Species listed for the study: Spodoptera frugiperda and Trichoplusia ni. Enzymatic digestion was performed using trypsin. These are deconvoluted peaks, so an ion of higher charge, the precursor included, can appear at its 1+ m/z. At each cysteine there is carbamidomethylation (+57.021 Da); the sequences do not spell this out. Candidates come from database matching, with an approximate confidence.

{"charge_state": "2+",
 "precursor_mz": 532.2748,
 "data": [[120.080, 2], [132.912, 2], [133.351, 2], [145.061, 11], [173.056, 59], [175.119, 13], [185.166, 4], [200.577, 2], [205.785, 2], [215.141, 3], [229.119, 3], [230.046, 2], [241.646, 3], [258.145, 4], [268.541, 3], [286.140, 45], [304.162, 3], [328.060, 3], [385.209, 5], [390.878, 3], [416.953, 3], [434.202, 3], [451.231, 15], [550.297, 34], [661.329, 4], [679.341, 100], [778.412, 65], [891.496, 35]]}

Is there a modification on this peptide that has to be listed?
Yes, the peptide carries carbamylation on the N-terminus.

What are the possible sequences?
[+43.0058]-ELVEVFER
Chance of being right: 90%

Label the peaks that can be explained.
175.119 → y1
304.162 → y2
451.231 → y3
550.297 → y4
679.341 → y5
778.412 → y6
891.496 → y7
173.056 → b1
286.140 → b2
385.209 → b3
434.202 → y3-NH3
661.329 → y5-H2O
145.061 → a1
258.145 → a2
229.119 → internal-VE
120.080 → immonium F

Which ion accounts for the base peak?
The signal at m/z 679.341 corresponds to y5, namely the last 5 residues (EVFER), charge 1+.

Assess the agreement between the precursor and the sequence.
The expected m/z is 532.2746, making the error +0.4 ppm.

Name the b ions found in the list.
b1, b2 and b3.

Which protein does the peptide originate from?
UDP-glucose 4-epimerase (LOC113503711, A0A7E5WLG4, Trichoplusia ni), residues 281 to 288.